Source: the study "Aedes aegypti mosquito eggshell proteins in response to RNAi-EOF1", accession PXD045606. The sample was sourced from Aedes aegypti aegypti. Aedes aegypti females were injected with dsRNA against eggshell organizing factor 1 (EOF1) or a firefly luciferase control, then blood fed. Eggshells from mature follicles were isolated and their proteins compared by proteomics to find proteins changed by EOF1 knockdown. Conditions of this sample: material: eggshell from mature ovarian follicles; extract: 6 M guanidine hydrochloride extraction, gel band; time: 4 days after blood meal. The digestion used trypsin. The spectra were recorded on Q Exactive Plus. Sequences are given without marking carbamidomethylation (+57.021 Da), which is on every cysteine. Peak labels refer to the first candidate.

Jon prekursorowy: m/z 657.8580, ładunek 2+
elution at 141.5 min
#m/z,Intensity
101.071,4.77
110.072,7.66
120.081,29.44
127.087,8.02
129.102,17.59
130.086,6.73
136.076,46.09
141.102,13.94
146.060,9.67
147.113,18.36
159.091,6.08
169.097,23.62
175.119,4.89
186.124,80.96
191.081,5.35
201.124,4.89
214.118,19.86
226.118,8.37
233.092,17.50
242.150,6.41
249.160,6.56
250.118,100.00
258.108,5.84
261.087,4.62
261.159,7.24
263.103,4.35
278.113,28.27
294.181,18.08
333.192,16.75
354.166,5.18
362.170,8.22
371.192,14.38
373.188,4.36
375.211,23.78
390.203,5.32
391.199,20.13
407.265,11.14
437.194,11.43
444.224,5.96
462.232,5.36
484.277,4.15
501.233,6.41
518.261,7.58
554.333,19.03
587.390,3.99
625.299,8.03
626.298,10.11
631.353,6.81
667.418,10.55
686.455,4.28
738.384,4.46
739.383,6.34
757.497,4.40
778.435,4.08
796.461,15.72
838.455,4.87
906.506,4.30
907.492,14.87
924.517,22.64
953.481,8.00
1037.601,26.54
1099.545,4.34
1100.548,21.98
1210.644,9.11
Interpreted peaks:
147.113: y(1)
294.181: y(2)
407.265: y(3)
554.333: y(4)
667.418: y(5)
796.461: y(6)
924.517: y(7)
1037.601: y(8)
278.113: b(2)
391.199: b(3)
129.102: y(1)-H2O
130.086: y(1)-NH3
906.506: y(7)-H2O
907.492: y(7)-NH3
261.087: b(2)-NH3
373.188: b(3)-H2O
250.118: a(2)
242.150: internal LQ
258.108: internal QE
261.159: internal IF
371.192: internal LQE
390.203: internal EIF
484.277: internal LQEI
518.261: internal QEIF
101.071: immonium Q
120.081: immonium F
136.076: immonium Y
Rank 1: NYLQEIFLFK
Confidence in the match: 0.99
Elemental formula: C65H95N13O16; Theoretical neutral mass: 1313.7020 Da; Intensity explained: 54%; From protein: AAEL009599-PA (AaeL_AAEL009599, A0A1S4FMX8); Residues: 121-130; Protein's organism: Aedes aegypti; Neutral mass: 1313.701 Da